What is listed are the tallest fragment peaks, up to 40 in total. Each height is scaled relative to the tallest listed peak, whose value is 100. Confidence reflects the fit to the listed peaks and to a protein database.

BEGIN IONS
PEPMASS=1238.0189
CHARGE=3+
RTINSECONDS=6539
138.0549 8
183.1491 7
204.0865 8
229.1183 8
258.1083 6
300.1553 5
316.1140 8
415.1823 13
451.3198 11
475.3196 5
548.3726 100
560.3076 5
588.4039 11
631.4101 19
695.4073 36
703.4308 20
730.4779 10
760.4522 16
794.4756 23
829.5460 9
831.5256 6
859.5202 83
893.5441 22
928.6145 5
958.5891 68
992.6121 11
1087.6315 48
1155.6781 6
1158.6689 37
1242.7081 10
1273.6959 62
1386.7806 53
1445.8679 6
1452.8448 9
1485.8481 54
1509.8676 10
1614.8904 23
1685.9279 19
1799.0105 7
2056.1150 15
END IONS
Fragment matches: internal ID (229.12); internal QE (258.11); internal VEA (300.16); internal EAD (316.11); internal VEAD (415.18); y1 (451.32); b2 (475.32); y2 (548.37); internal PISYV (560.31); b3 (588.40); y3-CH4SO (631.41); y3 (695.41); b4 (703.43); y4-CH4SO (730.48); b5 (760.45); y4 (794.48); y5-CH4SO (829.55); a6 (831.53); b6 (859.52); y5 (893.54); y6-CH4SO (928.61); b7 (958.59); y6 (992.61); b8 (1087.63); y7 (1155.68); b9 (1158.67); y8 (1242.71); b10 (1273.70); b11 (1386.78); y11-CH4SO (1445.87); y10 (1452.84); b12 (1485.85); y11 (1509.87); b13 (1614.89); b14 (1685.93); b15 (1799.01); b17 (2056.12)
Suggested sequence: (+304.21)-GLIDGVVEADLVEALQEFGPISYVVVM(+15.99)PK(+304.21), 99%
Molecular formula: C158[13C]14H277N33[15N]4O50S; Theoretical neutral mass: 3711.0342 Da; Error: +0.2 ppm; Bonds covered: 25 of 28; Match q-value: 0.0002; Species: Rattus norvegicus; Neutral mass: 3711.035 Da

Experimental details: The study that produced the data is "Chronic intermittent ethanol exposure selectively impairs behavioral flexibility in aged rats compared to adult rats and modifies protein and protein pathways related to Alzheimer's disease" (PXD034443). Species of origin: Rattus norvegicus. Conditions of this sample: material: hippocampus; time: young adult (8 weeks old at start); tmt mix: ethanol gavage and water gavage rats; fraction: 8. The digesting enzyme was trypsin. Instrument = Q Exactive HF.